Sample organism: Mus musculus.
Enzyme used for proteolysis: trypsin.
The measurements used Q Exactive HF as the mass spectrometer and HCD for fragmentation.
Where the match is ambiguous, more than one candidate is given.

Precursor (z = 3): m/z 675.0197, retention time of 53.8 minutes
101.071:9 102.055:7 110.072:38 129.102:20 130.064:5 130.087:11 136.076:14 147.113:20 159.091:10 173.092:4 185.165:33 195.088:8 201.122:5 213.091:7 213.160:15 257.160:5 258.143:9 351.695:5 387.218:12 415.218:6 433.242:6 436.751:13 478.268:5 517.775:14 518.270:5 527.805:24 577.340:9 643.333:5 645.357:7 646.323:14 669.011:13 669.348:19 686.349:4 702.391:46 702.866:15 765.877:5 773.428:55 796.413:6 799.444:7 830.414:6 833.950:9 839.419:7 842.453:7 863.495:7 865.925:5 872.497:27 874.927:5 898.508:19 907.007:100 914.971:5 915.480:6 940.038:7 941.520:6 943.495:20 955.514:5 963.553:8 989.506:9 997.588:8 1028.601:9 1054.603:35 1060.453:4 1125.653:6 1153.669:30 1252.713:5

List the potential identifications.
HGTLRPGVTN[Deamidated]EQLWSAQK 90%

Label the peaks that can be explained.
147.113 is y1; 433.242 is y4; 989.506 is y8; 914.971 is y16 2+; 943.495 is y17 2+; 195.088 is b2; 517.775 is b10 2+; 646.323 is b12 2+; 702.866 is b13 2+; 839.419 is b15 2+; 129.102 is y1-H2O; 130.087 is y1-NH3; 257.160 is y2-H2O; 258.143 is y2-NH3; 842.453 is y7-H2O; 830.414 is b15-H2O 2+; 865.925 is b16-H2O 2+; 669.011 is p-H2O 3+; 669.348 is p-NH3 3+; 101.071 is Q immonium; 102.055 is E immonium; 110.072 is H immonium; 159.091 is W immonium; 915.480 is y16 2+ isotope

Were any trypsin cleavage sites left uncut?
No site was missed.

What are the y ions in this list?
y1, y4, y8, y16 and y17.